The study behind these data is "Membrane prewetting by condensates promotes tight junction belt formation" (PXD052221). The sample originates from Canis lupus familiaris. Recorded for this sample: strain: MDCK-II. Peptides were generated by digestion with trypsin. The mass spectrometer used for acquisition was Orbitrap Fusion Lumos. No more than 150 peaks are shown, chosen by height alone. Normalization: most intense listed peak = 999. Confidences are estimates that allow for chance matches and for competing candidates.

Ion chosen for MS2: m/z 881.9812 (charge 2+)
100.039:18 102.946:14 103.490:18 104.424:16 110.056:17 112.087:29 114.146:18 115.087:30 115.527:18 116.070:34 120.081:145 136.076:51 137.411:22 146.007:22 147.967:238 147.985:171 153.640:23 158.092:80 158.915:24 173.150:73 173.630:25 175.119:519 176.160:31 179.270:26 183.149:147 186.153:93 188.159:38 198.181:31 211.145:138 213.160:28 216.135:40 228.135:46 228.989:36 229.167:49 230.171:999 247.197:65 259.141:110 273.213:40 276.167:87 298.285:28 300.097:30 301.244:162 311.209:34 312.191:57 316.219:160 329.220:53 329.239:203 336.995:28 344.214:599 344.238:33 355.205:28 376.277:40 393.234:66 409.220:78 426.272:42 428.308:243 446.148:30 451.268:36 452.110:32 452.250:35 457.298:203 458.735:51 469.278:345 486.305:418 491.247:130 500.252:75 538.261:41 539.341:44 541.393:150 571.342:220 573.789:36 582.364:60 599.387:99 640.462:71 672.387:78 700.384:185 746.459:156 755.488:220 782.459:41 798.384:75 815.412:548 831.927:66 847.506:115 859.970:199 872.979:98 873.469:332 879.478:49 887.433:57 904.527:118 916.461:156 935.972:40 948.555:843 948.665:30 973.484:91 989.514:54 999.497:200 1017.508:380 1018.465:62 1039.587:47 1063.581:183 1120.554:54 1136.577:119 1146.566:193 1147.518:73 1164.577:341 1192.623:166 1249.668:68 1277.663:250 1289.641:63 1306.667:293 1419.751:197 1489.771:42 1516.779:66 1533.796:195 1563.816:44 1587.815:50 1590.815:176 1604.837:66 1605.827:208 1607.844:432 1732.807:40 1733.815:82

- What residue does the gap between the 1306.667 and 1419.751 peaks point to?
  The peaks are 113.084 apart, matching leucine or isoleucine (L/I) with residue mass 113.084.

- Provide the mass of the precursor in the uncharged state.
  Take the m/z, subtract 1.00728, multiply what remains by 2, and you get 1761.948 Da.

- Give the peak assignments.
  112.087 [imm(R-NH3)]; 120.081 [imm(F)]; 158.092 [y1-NH3]; 175.119 [y1]; 183.149 [int. LP-CO]; 211.145 [int. LP]; 228.135 [int. LN]; 230.171 [whole tag]; 259.141 [y2-NH3]; 276.167 [y2]; 312.191 [int. PLT]; 316.219 [a1]; 344.214 [b1]; 457.298 [b2]; 469.278 [y4-NH3]; 486.305 [y4]; 571.342 [b3]; 582.364 [y5-NH3]; 599.387 [y5]; 672.387 [a4]; 700.384 [b4]; 746.459 [y6]; 798.384 [b5-NH3]; 815.412 [b5]; 847.506 [y7]; 872.979 [precursor-H2O^2+]; 873.469 [precursor-NH3^2+]; 916.461 [b6]; 948.555 [y8]; 989.514 [a7]; 999.497 [b7-H2O]; 1017.508 [b7]; 1063.581 [y9]; 1136.577 [a8]; 1146.566 [b8-H2O]; 1164.577 [b8]; 1192.623 [y10]; 1249.668 [a9]; 1277.663 [b9]; 1289.641 [y11-NH3]; 1306.667 [y11]; 1419.751 [y12]

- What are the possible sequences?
  [+229.1629]-NLNEDTTFLPLTR [99%]

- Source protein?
  Thimet oligopeptidase (THOP1, A0A8C0MK53), residues 181 to 193 (not unique: other genes encoding it, 1).

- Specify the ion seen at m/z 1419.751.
  Identity of m/z 1419.751: y12 - the last 12 residues (LNEDTTFLPLTR), charge 1+.

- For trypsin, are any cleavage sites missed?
  Zero missed sites.